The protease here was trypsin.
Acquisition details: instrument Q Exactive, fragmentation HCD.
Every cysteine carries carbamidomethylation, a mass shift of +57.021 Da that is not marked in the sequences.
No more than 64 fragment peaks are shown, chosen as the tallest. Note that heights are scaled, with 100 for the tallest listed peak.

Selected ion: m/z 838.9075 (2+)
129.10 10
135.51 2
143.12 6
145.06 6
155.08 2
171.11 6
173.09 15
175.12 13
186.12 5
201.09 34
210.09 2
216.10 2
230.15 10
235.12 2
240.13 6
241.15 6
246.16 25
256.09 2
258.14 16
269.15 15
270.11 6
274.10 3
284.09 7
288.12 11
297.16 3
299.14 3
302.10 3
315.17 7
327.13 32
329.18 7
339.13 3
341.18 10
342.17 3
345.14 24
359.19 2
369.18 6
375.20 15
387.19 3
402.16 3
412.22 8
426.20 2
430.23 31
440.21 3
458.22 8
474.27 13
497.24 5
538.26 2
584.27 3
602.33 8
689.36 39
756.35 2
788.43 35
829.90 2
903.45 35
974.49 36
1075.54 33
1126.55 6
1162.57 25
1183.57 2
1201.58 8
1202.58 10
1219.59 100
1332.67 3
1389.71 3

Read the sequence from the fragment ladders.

The precursor appears at m/z 838.9075 with charge 2+; its neutral mass is 1675.800 Da.

Reading from the C-terminal end, the y series starts at water plus a proton (19.018):
y1 175.12: +156.10 = R
y2 246.16: +71.04 = A
y3 375.20: +129.04 = E
y4 474.27: +99.07 = V
y5 602.33: +128.06 = Q
y6 689.36: +87.03 = S
y7 788.43: +99.07 = V
y8 903.45: +115.02 = D
y9 974.49: +71.04 = A
y10 1075.54: +101.05 = T
y11 1162.57: +87.03 = S
y12 1219.59: +57.02 = G
y13 1332.67: +113.08 = L/I
y14 1389.71: +57.04 = G
Interval from the last y ion to the full peptide (MH+): 287.10 = residues left unassigned

b-ion series, N-terminus onward, starting at 1.007 (a proton):
b2 201.09: +200.08 = perhaps A + E (order unknown)
b3 288.12: +87.03 = S
b4 345.14: +57.02 = G
b5 458.22: +113.08 = L/I

Result: {200.08}SGLGSTADVSQVEAR, incomplete where a mass is shown. Any L could be I.

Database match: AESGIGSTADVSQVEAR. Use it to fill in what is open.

AE accounts for the 200.08 gap (calc. 200.080).
Whole peptide: calculated 1675.801 Da, measured 1675.800.

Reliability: 99%
Fragment annotation: 143.12 -> int GI-CO, 145.06 -> int SG, 171.11 -> int GI, 173.09 -> a2, 175.12 -> y1, 201.09 -> b2, 216.10 -> int SQ, 240.13 -> int SGI-H2O, 246.16 -> y2, 256.09 -> int ESG-H2O, 258.14 -> int SGI, 270.11 -> b3-H2O, 274.10 -> int ESG, 288.12 -> b3, 297.16 -> int VSQ-H2O, 315.17 -> int VSQ, 327.13 -> b4-H2O, 345.14 -> b4, 359.19 -> int IGST, 375.20 -> y3, 387.19 -> int ESGI, 430.23 -> a5, 440.21 -> b5-H2O, 458.22 -> b5, 474.27 -> y4, 497.24 -> b6-H2O, 584.27 -> b7-H2O, 602.33 -> y5, 689.36 -> y6, 756.35 -> b9-H2O, 788.43 -> y7, 829.90 -> prec-H2O 2+, 903.45 -> y8, 974.49 -> y9, 1075.54 -> y10, 1162.57 -> y11, 1201.58 -> y12-H2O, 1202.58 -> y12-H2O 13C, 1219.59 -> y12, 1332.67 -> y13, 1389.71 -> y14